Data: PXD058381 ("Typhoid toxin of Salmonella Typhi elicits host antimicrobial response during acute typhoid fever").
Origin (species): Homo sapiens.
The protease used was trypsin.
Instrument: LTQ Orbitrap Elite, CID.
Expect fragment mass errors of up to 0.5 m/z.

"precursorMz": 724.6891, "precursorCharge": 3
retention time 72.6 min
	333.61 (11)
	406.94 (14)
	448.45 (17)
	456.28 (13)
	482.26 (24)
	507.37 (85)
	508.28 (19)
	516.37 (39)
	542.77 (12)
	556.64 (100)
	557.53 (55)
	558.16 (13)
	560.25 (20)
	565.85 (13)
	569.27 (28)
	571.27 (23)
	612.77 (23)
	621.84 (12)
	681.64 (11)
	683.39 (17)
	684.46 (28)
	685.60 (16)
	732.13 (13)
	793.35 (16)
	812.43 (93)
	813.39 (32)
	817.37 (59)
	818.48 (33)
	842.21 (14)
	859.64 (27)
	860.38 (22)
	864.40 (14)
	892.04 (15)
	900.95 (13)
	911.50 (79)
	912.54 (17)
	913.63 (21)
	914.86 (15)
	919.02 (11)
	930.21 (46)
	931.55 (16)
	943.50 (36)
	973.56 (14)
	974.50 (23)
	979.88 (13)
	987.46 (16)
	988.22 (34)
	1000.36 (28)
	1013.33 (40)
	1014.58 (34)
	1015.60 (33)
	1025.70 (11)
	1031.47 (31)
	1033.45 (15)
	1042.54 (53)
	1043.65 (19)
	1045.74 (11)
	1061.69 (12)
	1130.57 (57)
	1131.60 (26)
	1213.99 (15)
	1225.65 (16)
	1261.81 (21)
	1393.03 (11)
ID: [Formyl]-MRPSTDTITVMVENSHGLR
Est. probability: 60%
Next best: MRPS[Formyl]TDTITVMVENSHGLR, probability 15%; MRPST[Formyl]DTITVMVENSHGLR, probability 5%
The fragments leave the site open.
Neutral mass: 2171.045 Da
Ion assignments for the first candidate: 482.26 is y4, 569.27 is y5, 683.39 is y6, 812.43 is y7, 406.94 is y7(2+), 911.50 is y8, 456.28 is y8(2+), 1042.54 is y9, 571.27 is y10(2+), 621.84 is y11(2+), 817.37 is b7, 1031.47 is b9, 516.37 is b9(2+), 1130.57 is b10, 565.85 is b10(2+), 1225.65 is y11-NH3, 507.37 is b9-H2O(2+), 793.35 is b14-H2O(2+), 813.39 is y7 isotope, 818.48 is b7 isotope, 912.54 is y8 isotope, 1043.65 is y9 isotope, 1131.60 is b10 isotope